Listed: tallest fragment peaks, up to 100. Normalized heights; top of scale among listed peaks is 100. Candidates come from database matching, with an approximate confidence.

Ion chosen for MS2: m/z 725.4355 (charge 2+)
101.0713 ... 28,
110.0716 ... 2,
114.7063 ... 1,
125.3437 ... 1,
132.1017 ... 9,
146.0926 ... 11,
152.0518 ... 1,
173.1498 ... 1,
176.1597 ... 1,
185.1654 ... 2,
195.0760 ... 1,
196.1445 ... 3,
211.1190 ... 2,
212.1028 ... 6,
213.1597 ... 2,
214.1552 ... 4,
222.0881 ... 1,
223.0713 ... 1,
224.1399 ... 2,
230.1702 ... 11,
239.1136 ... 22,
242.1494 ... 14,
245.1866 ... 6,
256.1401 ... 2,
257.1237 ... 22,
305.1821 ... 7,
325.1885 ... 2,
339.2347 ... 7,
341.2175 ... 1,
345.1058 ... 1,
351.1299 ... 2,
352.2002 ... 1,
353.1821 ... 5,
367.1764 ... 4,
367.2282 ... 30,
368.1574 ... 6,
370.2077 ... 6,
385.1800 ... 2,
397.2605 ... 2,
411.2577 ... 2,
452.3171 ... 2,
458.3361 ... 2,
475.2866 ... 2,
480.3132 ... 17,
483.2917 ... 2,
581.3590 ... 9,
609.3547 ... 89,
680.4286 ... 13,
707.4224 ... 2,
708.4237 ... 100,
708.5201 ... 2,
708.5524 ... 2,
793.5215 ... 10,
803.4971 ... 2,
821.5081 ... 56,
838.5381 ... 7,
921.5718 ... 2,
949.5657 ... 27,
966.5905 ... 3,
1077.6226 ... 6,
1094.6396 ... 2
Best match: [+229.1629]-HLEVLQQQLL
Match confidence: secure, 99%
Mods: a TMT 6/10/11-plex tag on the N-terminus | Molecular formula: C63[13C]4H113N16[15N]O18 | Intensity explained: 80% | Backbone bonds with an ion: 9 of 9 | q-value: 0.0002 | Observed mass: 1448.856 Da | Termini: one end was not made by the enzyme | Order not shown by the fragments: none
Interpreted peaks:
708.4237 b4
609.3547 b3
821.5081 b5
367.2282 b1
101.0713 Imm-Q
949.5657 b6
257.1237 int QQ
480.3132 b2
242.1494 int LQ
680.4286 a4
230.1702 cleaved tag
581.3590 a3
132.1017 y1
339.2347 a1
1077.6226 b7
370.2077 int LQQ
245.1866 y2
214.1552 int LQ-28
921.5718 a6
475.2866 b6(2+)
411.2577 b5(2+)
110.0716 Imm-H
452.3171 a2
803.4971 b5-18
185.1654 int VL-28
213.1597 int VL
385.1800 int QQQ
483.2917 y4-18
341.2175 int VLQ

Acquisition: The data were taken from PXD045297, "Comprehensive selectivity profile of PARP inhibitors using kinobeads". Sample: Homo sapiens. Kinobeads competition pull-down with PARP inhibitors (olaparib, talazoparib, niraparib) in a lysate mix of human cell lines and placenta, in a 9-point dose-response with TMT quantification. The aim is to find kinase off-targets of each inhibitor. Experimental condition: material: lysate mix of HEK293, K-562, HepG2 cells and placenta; method: kinobeads pull-down, TMT labelled. Proteins were digested with trypsin.